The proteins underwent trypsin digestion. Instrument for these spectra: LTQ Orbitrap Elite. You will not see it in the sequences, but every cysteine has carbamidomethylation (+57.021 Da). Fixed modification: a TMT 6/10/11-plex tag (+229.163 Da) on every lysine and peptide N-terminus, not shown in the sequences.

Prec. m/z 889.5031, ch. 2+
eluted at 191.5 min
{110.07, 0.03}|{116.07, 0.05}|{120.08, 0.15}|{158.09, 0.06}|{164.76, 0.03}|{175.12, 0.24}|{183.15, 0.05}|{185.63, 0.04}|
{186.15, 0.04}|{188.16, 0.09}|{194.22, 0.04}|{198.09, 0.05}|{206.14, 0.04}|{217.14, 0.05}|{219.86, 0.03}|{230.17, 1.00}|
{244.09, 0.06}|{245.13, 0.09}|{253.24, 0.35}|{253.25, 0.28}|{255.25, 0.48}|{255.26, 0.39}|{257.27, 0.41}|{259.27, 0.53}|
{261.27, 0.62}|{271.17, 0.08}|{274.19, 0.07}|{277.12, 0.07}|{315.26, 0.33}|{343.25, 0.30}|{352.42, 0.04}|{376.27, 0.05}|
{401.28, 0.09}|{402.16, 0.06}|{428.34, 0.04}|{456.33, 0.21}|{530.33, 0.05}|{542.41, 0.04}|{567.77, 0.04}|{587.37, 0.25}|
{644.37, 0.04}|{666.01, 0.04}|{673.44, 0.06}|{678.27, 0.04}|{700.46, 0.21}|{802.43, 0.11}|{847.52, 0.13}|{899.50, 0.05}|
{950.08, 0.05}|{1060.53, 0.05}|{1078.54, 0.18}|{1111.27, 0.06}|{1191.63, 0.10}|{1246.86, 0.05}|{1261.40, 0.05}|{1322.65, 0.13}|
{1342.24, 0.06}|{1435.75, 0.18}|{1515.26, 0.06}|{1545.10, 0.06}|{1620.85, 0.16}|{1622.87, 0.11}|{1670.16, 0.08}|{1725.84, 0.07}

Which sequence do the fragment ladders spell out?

Since the precursor at m/z 889.5031 has charge 2+, its neutral mass is 1776.992 Da.

y series, read from the C-terminus, beginning at water plus a proton (19.018):
y1 175.12: +156.10 = R
y3 401.28: +226.16 = maybe L/I + L/I
y4 530.33: +129.05 = E
y5 644.37: +114.04 = N
y7 802.43: +158.06 = maybe A + S, or G + T; order not shown
y9 1078.54: +276.11 = maybe E + F; order not shown
y10 1191.63: +113.09 = L/I
y11 1322.65: +131.02 = M
y12 1435.75: +113.10 = L/I
Remainder from the last y ion to MH+: 342.25 = L/I with the terminal +229.16

b series, reading in from the N-terminus, initial value a proton (1.007):
b1 343.25: +342.24 = L/I with the terminal +229.16
b2 456.33: +113.08 = L/I
b3 587.37: +131.04 = M
b4 700.46: +113.09 = L/I
b5 847.52: +147.06 = F

From b 847.52, y 802.43 and the neutral mass: 129.06 = E

From these steps alone: LLMLFE<gap 158.06>NE<gap 226.16>R. L is written for L/I.

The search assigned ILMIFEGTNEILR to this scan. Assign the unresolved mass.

GT accounts for the 158.06 gap (calc. 158.069).
IL accounts for the 226.16 gap (calc. 226.168).
Its calculated mass is 1777.001 Da, and the precursor gives 1776.992.

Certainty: 99%
Assigned peaks: y1 at 175.12 | y3 at 401.28 | y4 at 530.33 | y5 at 644.37 | y7 at 802.43 | y9 at 1078.54 | y10 at 1191.63 | y11 at 1322.65 | y12 at 1435.75 | b1 at 343.25 | b2 at 456.33 | b3 at 587.37 | b4 at 700.46 | b5 at 847.52 | y1-17 at 158.09 | y2-17 at 271.17 | y9-18 at 1060.53 | a1 at 315.26 | a2 at 428.34 | int EGTN at 402.16 | imm. F at 120.08 | cleaved tag at 230.17